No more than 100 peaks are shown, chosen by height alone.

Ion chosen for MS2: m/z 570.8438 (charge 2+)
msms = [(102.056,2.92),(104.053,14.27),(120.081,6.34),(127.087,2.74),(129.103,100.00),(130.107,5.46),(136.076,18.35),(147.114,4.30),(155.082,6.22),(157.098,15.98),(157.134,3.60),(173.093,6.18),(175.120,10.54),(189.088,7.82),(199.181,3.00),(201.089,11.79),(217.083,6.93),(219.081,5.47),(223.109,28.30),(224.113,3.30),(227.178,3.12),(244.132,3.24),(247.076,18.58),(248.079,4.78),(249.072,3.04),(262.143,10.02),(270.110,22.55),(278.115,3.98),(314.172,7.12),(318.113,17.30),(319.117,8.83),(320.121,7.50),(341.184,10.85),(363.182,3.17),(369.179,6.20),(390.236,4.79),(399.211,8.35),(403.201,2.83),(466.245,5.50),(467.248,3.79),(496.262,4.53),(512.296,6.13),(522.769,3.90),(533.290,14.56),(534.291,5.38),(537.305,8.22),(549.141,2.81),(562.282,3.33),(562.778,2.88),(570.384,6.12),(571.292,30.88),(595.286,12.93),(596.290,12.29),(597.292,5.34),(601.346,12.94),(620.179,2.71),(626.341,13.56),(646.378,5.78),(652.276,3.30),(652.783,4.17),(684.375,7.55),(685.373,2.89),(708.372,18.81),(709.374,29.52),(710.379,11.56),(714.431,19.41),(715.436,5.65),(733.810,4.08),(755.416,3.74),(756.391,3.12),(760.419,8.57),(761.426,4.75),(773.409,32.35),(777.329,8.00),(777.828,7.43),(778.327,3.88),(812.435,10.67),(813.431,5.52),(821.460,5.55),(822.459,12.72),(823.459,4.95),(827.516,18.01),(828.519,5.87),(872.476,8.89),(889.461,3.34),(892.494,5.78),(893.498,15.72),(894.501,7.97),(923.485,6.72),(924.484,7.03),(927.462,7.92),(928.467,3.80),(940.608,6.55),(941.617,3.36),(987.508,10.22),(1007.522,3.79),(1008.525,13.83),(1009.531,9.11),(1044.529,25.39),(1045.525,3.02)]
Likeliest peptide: AEILLNQAIR (strong)
Bonds covered: 5 of 9
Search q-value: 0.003
Termini: one end was not made by the enzyme
Residues whose order the peaks leave open: A1-E2, N6-I9
Peak identities: 102.056 -> Imm-E; 173.093 -> a2; 175.120 -> y1; 201.089 -> b2; 314.172 -> b3; 601.346 -> y5; 714.431 -> y6; 715.436 -> y6 isotope; 827.516 -> y7; 828.519 -> y7 isotope; 940.608 -> y8; 941.617 -> y8 isotope

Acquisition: organism=Desulfofundulus sp. TPOSR. Conditions of this sample: strain: TPOSR (DSM 110707); genome: GCF_011393055.1; material: cells; treatment: methanol (20 mM) as electron donor; time: mid-exponential phase. Protease for the digest: trypsin. Instrument: Orbitrap Exploris 480, HCD.